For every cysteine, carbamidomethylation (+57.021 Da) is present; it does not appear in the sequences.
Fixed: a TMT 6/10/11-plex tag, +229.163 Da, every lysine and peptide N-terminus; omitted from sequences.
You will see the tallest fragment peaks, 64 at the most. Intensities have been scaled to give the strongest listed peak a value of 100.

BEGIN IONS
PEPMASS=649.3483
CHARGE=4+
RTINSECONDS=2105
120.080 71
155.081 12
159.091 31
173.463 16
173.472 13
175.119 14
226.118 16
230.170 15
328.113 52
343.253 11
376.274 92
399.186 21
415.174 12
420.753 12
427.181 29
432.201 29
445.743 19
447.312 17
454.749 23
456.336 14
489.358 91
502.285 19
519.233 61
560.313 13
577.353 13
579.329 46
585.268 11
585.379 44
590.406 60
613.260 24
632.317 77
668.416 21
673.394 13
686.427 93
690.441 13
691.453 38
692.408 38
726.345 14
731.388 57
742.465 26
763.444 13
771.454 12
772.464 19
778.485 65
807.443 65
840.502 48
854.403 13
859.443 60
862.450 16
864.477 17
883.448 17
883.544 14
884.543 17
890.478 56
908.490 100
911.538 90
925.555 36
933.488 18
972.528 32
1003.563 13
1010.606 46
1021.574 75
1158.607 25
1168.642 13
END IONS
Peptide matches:
1. LIETPGAVPDDVWLQVLSPCR (99%)
Monoisotopic mass: 2593.3777 Da | Error: -5.2 ppm | Backbone bonds with an ion: 15 of 20 | Protein match: 2-isopropylmalate synthase (CTHT_0012270, G0S142) | Protein positions: 89-109 | Taxon: Chaetomium thermophilum | Precursor neutral mass: 2593.364 Da | Stretches of unproven order: P5-G6, P9-V12, P19-C20
Peak annotations: 686.427 (b4), 911.538 (b7), 632.317 (y5), 519.233 (y4), 859.443 (y7), 731.388 (y6), 328.113 (PDD internal), 840.502 (b6), 1010.606 (b8), 585.379 (b3), 972.528 (y8), 159.091 (imm. W), 427.181 (VPDD internal), 432.201 (y3), 1158.607 (y9), 613.260 (PDDVW internal), 668.416 (b4-18), 226.118 (PGA internal), 230.170 (whole tag), 456.336 (b2), 883.544 (a7), 175.119 (y1), 726.345 (PDDVWL internal), 415.174 (y3-17), 343.253 (b1)
Likely also present: LTSAEMAFTALGYAIR (3+, m/z 648.69): 692.408 (y6), 763.444 (y7), 862.450 (b6), 933.488 (b7)

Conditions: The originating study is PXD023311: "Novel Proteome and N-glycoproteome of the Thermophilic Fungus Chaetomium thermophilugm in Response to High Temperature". The sample derives from Thermochaetoides thermophila. Sample details: strain: CGMCC 3.17990; material: mycelium; medium: CCM medium; time: 3 days growth; temperature: 30, 50 and 55 °C mixed in one TMT set; fraction: 10. The peptides result from digestion with trypsin. The peptide ions were fragmented by HCD; the mass spectrometer was Q Exactive Plus.